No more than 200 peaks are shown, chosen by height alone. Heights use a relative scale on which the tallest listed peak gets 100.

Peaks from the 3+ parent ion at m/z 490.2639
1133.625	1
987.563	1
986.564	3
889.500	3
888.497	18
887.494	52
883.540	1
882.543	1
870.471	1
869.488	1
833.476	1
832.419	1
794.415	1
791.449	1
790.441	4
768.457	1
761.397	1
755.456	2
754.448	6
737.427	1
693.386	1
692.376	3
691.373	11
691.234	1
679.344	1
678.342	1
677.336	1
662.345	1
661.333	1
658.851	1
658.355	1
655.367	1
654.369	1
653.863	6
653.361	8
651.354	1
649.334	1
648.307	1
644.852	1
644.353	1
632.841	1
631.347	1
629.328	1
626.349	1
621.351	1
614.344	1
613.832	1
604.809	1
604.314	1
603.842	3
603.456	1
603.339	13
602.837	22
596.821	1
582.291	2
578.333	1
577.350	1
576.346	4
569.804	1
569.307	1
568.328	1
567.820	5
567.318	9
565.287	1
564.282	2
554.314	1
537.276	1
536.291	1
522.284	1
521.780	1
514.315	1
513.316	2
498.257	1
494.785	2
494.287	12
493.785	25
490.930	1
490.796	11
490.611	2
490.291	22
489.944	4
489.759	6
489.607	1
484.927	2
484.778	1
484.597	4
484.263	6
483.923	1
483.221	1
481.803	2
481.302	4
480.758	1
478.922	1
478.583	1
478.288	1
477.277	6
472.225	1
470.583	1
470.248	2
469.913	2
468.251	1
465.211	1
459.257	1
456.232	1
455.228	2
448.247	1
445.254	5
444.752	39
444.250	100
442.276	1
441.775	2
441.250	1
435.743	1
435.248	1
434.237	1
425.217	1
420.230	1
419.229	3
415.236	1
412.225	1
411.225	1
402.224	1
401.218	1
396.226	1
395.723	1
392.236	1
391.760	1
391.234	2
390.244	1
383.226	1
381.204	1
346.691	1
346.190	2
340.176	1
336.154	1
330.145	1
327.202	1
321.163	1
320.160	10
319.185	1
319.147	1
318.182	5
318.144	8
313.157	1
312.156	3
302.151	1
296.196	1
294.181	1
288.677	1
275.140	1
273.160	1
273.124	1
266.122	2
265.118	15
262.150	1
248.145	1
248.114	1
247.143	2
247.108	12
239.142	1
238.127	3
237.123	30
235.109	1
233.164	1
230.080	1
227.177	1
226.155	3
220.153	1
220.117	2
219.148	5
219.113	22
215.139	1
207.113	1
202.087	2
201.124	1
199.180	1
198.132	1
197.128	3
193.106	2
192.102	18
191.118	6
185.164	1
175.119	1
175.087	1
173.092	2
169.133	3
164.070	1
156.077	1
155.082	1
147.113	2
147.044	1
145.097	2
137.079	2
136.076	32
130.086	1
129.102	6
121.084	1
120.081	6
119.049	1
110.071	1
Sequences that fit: {"YTAFVPVDVSKSR": 0.99}
Modifications: none; Elemental formula: C67H105N17O20; Error: -1.6 ppm; Intensity explained: 80%; Measured neutral mass: 1467.770 Da; Order not fixed by the main ion series: none
Peak labels: {"175.119": "y1+", "262.150": "y2+", "390.244": "y3+", "477.277": "y4+", "239.142": "y4++", "576.346": "y5+", "288.677": "y5++", "691.373": "y6+", "346.190": "y6++", "790.441": "y7+", "395.723": "y7++", "887.494": "y8+", "444.250": "y8++", "986.564": "y9+", "493.785": "y9++", "1133.625": "y10+", "567.318": "y10++", "602.837": "y11++", "402.224": "y11+++", "653.361": "y12++", "265.118": "b2+", "336.154": "b3+", "483.221": "b4+", "582.291": "b5+", "679.344": "b6+", "869.488": "y8-H2O+", "870.471": "y8-NH3+", "435.248": "y8-H2O++", "484.778": "y9-H2O++", "644.353": "y12-H2O++", "247.108": "b2-H2O+", "318.144": "b3-H2O+", "465.211": "b4-H2O+", "564.282": "b5-H2O+", "661.333": "b6-H2O+", "237.123": "a2+", "455.228": "a4+", "651.354": "a6+", "484.263": "precursor-H2O+++", "145.097": "internal TA-CO", "155.082": "internal TA-H2O", "169.133": "internal VP-CO", "173.092": "internal TA", "191.118": "internal AF-CO", "197.128": "internal VP", "219.113": "internal AF", "219.148": "internal FV-CO", "247.143": "internal FV", "296.196": "internal VPV", "302.151": "internal TAF-H2O", "312.156": "internal PVD", "318.182": "internal AFV", "320.160": "internal TAF", "411.225": "internal VPVD", "415.236": "internal AFVP", "419.229": "internal TAFV", "498.257": "internal PVDVS", "626.349": "internal PVDVSK", "120.081": "immonium F", "136.076": "immonium Y", "121.084": "immonium F isotope", "137.079": "immonium Y isotope", "198.132": "internal VP isotope", "220.117": "internal AF isotope", "220.153": "internal FV-CO isotope", "238.127": "a2+ isotope", "248.114": "b2-H2O+ isotope", "248.145": "internal FV isotope", "266.122": "b2+ isotope", "313.157": "internal PVD isotope", "319.147": "b3-H2O+ isotope", "319.185": "internal AFV isotope", "321.163": "internal TAF isotope", "346.691": "y6++ isotope", "396.226": "y7++ isotope", "412.225": "internal VPVD isotope", "420.230": "internal TAFV isotope", "444.752": "y8++ isotope", "445.254": "y8++ 2nd isotope", "456.232": "a4+ isotope", "484.597": "precursor-H2O+++ isotope", "484.927": "precursor-H2O+++ 2nd isotope", "494.287": "y9++ isotope", "494.785": "y9++ 2nd isotope", "565.287": "b5-H2O+ isotope", "567.820": "y10++ isotope", "577.350": "y5+ isotope", "603.339": "y11++ isotope", "603.842": "y11++ 2nd isotope", "644.852": "y12-H2O++ isotope", "653.863": "y12++ isotope", "654.369": "y12++ 2nd isotope", "692.376": "y6+ isotope", "791.449": "y7+ isotope", "888.497": "y8+ isotope", "889.500": "y8+ 2nd isotope", "987.563": "y9+ isotope"}

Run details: Sample conditions: run type: standard. Fragmentation = HCD. No biological sample was used; the peptides were synthesised.